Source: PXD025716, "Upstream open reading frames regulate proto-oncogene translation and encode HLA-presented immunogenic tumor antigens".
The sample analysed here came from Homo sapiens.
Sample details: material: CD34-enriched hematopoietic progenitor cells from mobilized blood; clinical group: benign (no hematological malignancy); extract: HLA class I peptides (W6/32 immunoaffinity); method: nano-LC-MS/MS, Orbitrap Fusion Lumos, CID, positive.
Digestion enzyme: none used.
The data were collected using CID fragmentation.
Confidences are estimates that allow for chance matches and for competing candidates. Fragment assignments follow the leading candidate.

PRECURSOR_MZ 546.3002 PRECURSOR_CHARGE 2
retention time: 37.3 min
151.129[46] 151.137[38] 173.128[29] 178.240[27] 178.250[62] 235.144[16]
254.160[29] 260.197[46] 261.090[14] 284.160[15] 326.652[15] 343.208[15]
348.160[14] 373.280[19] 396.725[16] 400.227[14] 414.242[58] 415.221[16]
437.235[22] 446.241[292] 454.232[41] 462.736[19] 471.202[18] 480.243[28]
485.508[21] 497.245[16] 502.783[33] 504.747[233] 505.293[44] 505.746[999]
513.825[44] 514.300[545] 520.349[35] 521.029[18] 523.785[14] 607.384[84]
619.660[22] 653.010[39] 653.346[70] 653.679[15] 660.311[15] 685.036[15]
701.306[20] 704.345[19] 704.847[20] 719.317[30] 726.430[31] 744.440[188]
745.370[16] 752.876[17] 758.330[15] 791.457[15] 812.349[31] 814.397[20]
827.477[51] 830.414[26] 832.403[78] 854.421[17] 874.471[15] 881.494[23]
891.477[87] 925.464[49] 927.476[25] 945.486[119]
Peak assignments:
260.20 → y2
373.28 → y3
520.35 → y4
607.38 → y5
744.44 → y6
891.48 → y7
446.24 → y7++
502.78 → y8++
348.16 → b3
719.32 → b6
832.40 → b7
945.49 → b8
726.43 → y6-H2O
827.48 → y7-CH4SO
414.24 → y7-CH4SO++
437.24 → y7-H2O++
284.16 → b3-CH4SO
701.31 → b6-H2O
814.40 → b7-H2O
927.48 → b8-H2O
173.13 → a2
514.30 → precursor-CH4SO++
Match: SLM(ox)HSFILK (confidence 99%)
Molecular formula: C50H82N12O13S; Theoretical neutral mass: 1090.5845 Da; Precursor error: +1.2 ppm; Share of listed intensity explained: 45%; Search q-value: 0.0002; Protein's organism: Homo sapiens; Measured neutral mass: 1090.586 Da